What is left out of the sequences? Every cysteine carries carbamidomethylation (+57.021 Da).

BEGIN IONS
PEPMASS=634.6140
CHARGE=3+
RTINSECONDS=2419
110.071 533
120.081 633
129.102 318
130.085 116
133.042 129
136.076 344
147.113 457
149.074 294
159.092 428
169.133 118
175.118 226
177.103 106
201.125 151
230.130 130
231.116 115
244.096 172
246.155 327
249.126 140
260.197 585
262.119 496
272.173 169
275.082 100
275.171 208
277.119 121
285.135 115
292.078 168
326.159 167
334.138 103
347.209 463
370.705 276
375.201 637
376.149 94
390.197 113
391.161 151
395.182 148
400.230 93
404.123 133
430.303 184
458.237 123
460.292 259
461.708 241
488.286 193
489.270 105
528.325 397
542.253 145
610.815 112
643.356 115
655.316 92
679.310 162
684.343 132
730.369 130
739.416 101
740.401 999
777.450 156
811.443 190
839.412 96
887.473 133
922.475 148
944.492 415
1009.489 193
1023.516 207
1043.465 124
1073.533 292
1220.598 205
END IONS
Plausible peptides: {"MCNEFFEGFPDKQPR": 0.99}
Formula: C84H120N22O25S2
Explained intensity: 33%
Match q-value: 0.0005
Protein: Protein S100-A4 (S100A4, P35466)
Position in protein: 85-99
Protein's organism: Bos taurus
Order not shown by the fragments: M1-C2, N3-E4
Peaks accounted for:
ion	m/z
y1	175.118
y2	272.173
y3	400.230
y4	528.325
y5	643.356
y6	740.401
y6^2	370.705
y7	887.473
y8	944.492
y9	1073.533
y10	1220.598
y10^2	610.815
y11^2	684.343
b2	292.078
int(FEG)	334.138
int(NEF)	391.161
int(CNE)	404.123
imm. F	120.081
imm. C(cam)	133.042

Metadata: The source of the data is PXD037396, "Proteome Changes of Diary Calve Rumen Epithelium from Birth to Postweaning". The sample derives from Bos taurus. Recorded for this sample: strain: Holstein; material: rumen epithelium. Proteins were cut into peptides with trypsin. Mass spectrometer Q Exactive HF, fragmentation HCD.